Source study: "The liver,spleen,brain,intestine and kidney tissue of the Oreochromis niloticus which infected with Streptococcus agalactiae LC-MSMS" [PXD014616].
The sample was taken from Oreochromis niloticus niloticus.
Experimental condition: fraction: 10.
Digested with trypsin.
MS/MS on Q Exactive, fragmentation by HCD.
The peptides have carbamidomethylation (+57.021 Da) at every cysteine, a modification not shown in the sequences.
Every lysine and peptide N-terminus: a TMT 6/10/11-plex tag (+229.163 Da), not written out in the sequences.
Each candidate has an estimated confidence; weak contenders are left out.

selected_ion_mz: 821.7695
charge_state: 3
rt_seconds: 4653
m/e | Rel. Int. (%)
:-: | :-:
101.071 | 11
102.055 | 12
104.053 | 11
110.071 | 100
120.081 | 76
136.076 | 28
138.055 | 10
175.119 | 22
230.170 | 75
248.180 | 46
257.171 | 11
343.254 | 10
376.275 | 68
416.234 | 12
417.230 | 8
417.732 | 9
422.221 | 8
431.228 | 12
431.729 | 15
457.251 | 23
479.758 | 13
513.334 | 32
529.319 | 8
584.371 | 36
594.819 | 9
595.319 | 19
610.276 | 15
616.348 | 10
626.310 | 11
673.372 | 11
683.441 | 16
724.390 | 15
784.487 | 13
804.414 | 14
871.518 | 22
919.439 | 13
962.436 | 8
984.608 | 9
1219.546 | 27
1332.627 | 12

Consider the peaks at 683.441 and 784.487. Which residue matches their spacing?
The gap is 101.046, which matches threonine (T), residue mass 101.048.

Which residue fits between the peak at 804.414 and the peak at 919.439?
Between the peaks lies a gap of 115.025, matching asparagine (N) with deamidation, for which the residue mass is 115.027.

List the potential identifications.
ADLSGMN(deam)GEGGLFLSTVAHK
Est. probability: 0.99

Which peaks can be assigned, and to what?
102.055: imm E
104.053: imm M
110.071: imm H
120.081: imm F
230.170: cleaved tag
257.171: y(2)^2
376.275: y(1)
416.234: b(2)
513.334: y(2)
529.319: b(3)
584.371: y(3)
616.348: b(4)
673.372: b(5)
683.441: y(4)
784.487: y(5)
804.414: b(6)
871.518: y(6)
919.439: b(7)
984.608: y(7)
1219.546: b(11)
1332.627: b(12)

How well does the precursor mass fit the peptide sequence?
The calculated m/z equals 821.7700; accordingly, the error equals -0.6 ppm.

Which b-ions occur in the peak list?
b2, b3, b4, b5, b6, b7, b11 and b12.